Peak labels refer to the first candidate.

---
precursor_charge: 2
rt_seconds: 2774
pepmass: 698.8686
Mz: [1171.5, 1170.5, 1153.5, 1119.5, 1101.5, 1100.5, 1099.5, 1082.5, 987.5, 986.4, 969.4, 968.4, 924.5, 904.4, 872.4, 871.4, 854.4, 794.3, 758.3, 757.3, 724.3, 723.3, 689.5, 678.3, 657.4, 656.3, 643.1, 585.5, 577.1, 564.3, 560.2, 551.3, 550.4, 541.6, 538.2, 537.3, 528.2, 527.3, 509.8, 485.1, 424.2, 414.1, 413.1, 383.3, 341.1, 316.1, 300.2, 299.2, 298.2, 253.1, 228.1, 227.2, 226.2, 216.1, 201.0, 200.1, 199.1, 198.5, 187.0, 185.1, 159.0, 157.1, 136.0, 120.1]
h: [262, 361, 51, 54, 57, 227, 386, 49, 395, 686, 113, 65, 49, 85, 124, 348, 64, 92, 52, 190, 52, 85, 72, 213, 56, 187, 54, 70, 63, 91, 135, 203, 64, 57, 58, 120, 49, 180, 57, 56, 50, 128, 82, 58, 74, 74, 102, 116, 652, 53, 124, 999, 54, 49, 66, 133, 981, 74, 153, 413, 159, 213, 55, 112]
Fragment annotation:
227.2 b2
199.1 a2
986.4 y8
298.2 b3
185.1 y1
987.5 y8 iso1
1099.5 y9
1170.5 y10
871.4 y7
1171.5 y10 iso1
1100.5 y9 iso1
757.3 y6
656.3 y5
527.3 y4
414.1 y3
872.4 y7 iso1
969.4 y8-NH3
723.3 b7-H2O
968.4 y8-H2O
854.4 y7-NH3
550.4 y9++
383.3 a4
657.4 y5 iso1
758.3 y6 iso1
1153.5 y10-NH3
528.2 y4 iso1
1082.5 y9-NH3
Sequence: ILALDNTELNDR(+10) (99%)
Modifications: a heavy SILAC label on R12; Error: -0.5 ppm; Taxon: Saccharomyces cerevisiae; Precursor neutral mass: 1395.723 Da

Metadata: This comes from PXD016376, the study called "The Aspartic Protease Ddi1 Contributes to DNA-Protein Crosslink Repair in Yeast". Organism: Saccharomyces cerevisiae. The sample: material: chromatin fraction. The proteins had been digested by trypsin. Fragment spectra were generated by HCD and measured on Orbitrap Fusion. MS2 resolution: low (0.5 m/z tolerance).